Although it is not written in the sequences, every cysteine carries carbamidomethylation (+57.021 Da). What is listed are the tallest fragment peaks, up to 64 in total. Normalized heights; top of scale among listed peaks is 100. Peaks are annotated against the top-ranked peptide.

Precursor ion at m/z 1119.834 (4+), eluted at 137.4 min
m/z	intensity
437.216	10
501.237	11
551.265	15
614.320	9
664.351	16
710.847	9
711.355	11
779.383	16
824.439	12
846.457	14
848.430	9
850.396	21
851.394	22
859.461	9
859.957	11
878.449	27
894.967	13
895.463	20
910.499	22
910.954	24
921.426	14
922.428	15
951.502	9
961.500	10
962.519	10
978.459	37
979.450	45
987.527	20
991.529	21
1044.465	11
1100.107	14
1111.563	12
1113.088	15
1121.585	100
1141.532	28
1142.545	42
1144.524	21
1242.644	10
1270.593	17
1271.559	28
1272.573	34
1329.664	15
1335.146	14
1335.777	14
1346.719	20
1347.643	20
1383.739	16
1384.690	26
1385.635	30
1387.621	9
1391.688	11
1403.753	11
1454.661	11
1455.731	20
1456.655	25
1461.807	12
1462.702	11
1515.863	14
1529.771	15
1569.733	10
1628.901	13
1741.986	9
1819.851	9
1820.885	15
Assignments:
y12	1346.719
b4	437.216
b5	551.265
b6	664.351
b7	779.383
b8	878.449
b9	991.529
b13(2+)	710.847
b13(2+)+i	711.355
Candidate: LGEHNIDVLEGNEQFINAAKIITHPNFN[+0.9840]GNTLDNDIMLIK
Confidence: 40%
Lower-ranked matches: LGEHNIDVLEGNEQFIN[+0.9840]AAKIITHPNFNGNTLDNDIMLIK, probability 5%; LGEHNIDVLEGNEQFINAAKIITHPN[+0.9840]FNGNTLDNDIMLIK, probability 5%; another sequence or form, probability 50%
The fragments leave the site open.

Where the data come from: Sample: Homo sapiens. Recorded for this sample: strain: HK-2; material: cells. Protease for the digest: trypsin. The mass spectrometer used was Q Exactive, with HCD as the fragmentation method.